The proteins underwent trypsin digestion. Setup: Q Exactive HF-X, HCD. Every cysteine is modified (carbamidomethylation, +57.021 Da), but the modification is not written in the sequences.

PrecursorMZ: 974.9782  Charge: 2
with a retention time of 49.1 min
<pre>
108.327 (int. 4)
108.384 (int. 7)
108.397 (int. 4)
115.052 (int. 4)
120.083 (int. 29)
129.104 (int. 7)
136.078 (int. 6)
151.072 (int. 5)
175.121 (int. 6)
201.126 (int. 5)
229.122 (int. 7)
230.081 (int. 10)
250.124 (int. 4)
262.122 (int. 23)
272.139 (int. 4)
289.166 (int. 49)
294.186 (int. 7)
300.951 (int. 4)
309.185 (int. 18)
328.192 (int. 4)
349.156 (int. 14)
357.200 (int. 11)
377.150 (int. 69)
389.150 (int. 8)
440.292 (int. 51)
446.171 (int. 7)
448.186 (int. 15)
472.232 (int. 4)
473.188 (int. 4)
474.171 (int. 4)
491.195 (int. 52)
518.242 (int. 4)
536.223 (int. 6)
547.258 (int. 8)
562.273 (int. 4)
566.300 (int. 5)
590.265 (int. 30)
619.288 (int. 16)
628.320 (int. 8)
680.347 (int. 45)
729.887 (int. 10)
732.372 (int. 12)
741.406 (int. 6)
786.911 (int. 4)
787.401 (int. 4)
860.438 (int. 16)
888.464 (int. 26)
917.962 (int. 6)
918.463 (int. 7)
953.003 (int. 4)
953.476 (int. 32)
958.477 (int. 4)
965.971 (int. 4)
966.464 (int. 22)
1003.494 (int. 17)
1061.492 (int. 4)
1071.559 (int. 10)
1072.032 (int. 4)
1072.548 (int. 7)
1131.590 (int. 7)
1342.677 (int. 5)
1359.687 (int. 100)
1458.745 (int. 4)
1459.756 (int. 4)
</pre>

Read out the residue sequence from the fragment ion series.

The precursor at m/z 974.9782, charge 2+, has a neutral mass of 1947.942 Da.

y ladder as read from the C-terminus, with water plus a proton (19.018) as the base:
y1 175.121: +156.103 = R
y2 289.166: +114.045 = N
y4 518.242: +229.076 = a gap that could be D + N
y5 619.288: +101.046 = T
y6 732.372: +113.084 = L/I
y ion 888.464: +156.092 = a gap that could be R, or G + V
y ion 1003.494: +115.030 = D
y ion 1131.590: +128.096 = K
y ion 1359.687: +228.097 = a gap that could be D + L/I, or E + V, or M + P, or N + N
y ion 1458.745: +99.058 = V
From the last y ion up to MH+: 490.20 = a gap of unknown composition

b series, reading in from the N-terminus, initial value a proton (1.007):
b ion 115.052: +114.045 = perhaps N, or G + G
b ion 230.081: +115.029 = D
b ion 377.150: +147.069 = F
b ion 491.195: +114.045 = N
b ion 590.265: +99.070 = V
b ion 1061.492: +471.227 = a gap of unknown composition

What the steps support is [114.045]DFNV[228.097]KD[156.092]LT[229.076]NR; they leave the rest open. I and L are not distinguished.

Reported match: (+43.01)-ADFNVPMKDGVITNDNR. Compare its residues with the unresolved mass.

114.045 Da is (+43.01)-A, whose residues add up to 114.043.
228.097 Da is PM, whose residues add up to 228.093.
156.092 Da is GV, whose residues add up to 156.090.
229.076 Da is ND, whose residues add up to 229.070.
The peptide's calculated mass is 1947.911 Da.

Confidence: 0.90
Annotated peaks:
1359.69 → y12
377.15 → b3
491.20 → b4
289.17 → y2
680.35 → y12 2+
590.27 → b5
120.08 → Imm-F
888.46 → y8
262.12 → internal-FN
966.46 → precursor-NH3 2+
1003.49 → y9
860.44 → y15 2+
619.29 → y5
349.16 → a3
732.37 → y6
357.20 → internal-PMK
230.08 → b2
729.89 → y13 2+
628.32 → internal-PMKDGV
918.46 → y16 2+ 13C
1131.59 → y10
175.12 → y1
917.96 → y16 2+
566.30 → y10 2+
1061.49 → b9
474.17 → b4-NH3
518.24 → y4
786.91 → y14 2+
472.23 → internal-PMKD
1459.76 → y13 13C
115.05 → b1
562.27 → a5
272.14 → y2-NH3
473.19 → b4-H2O
965.97 → precursor-H2O 2+
1458.75 → y13